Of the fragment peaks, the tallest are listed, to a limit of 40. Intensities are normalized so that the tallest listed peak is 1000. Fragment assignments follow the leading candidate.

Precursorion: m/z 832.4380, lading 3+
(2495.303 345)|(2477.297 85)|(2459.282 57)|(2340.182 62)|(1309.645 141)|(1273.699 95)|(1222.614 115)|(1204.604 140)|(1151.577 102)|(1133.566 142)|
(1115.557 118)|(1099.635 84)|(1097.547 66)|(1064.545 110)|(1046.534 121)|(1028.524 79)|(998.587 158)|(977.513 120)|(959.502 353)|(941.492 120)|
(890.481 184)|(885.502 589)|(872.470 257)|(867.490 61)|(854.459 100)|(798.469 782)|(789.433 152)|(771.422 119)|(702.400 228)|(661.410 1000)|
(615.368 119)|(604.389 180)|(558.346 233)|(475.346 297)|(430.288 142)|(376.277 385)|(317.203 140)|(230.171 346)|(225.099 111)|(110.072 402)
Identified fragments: 376.28 [y1], 475.35 [y2], 604.39 [y3], 661.41 [y4], 798.47 [y5], 885.50 [y6], 998.59 [y7], 1099.64 [y8], 1273.70 [y10], 317.20 [b1], 430.29 [b2], 558.35 [b3], 615.37 [b4], 702.40 [b5], 789.43 [b6], 890.48 [b7], 977.51 [b8], 1064.55 [b9], 1151.58 [b10], 1222.61 [b11], 1309.65 [b12], 867.49 [y6-H2O], 771.42 [b6-H2O], 872.47 [b7-H2O], 959.50 [b8-H2O], 1046.53 [b9-H2O], 1133.57 [b10-H2O], 1204.60 [b11-H2O], 2495.30 [p], 225.10 [int(SH)], 110.07 [imm(H)], 230.17 [whole tag]
Peptide candidates:
  (tmt)-SIQGSSTSSSASSTLSHGEVK(tmt) (prob. 0.99)
Modifications: a TMT 6/10/11-plex tag on the N-terminus and a TMT 6/10/11-plex tag on K21 | Calculated monoisotopic mass: 2494.2917 Da | Error: +0.2 ppm | Bonds covered: 20 of 20 | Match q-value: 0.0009 | Source protein: Disco-interacting protein 2 homolog B (DIP2B, Q9P265) | Taxon: Homo sapiens | Neutral mass: 2494.292 Da | Order not shown by the fragments: none

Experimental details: In terms of species, the sample is from Homo sapiens. Sample details: strain: iPSC line with NKX2-1 GFP and SFTPC tdTomato reporters; material: iPSC-derived alveolar epithelial type 2 cells; genotype: doxycycline-inducible KRAS G12D in AAVS1; extract: whole proteome; tmt mix: doxycycline vs vehicle. Enzyme used for proteolysis: trypsin. Analysis was carried out on Q Exactive HF-X. The software merged each recognised isotope cluster into one peak at charge 1.